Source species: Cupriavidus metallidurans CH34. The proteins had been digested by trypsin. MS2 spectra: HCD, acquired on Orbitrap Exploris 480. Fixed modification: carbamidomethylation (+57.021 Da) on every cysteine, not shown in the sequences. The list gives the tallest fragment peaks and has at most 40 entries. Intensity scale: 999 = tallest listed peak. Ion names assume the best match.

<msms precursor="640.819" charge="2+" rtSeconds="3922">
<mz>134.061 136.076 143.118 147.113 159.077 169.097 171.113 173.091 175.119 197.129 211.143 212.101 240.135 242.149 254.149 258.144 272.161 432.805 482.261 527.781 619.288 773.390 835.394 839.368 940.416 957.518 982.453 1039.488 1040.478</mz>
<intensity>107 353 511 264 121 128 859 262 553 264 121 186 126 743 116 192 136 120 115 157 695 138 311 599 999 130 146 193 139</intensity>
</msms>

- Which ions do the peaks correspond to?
  175.12 is y1 +R; 619.29 is y5; 839.37 is y7 +GY; 940.42 is y8 +T; 1039.49 is y9 +V; 171.11 is b2 +GL; 242.15 is b3 +A; 143.12 is a2; 159.08 is int TG; 240.14 is int VTG-H2O; 254.15 is int AVT-H2O; 258.14 is int VTG; 272.16 is int AVT; 136.08 is Imm-Y

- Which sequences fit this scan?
  GLAVTGYPTMDR
Certainty: almost certain, 99%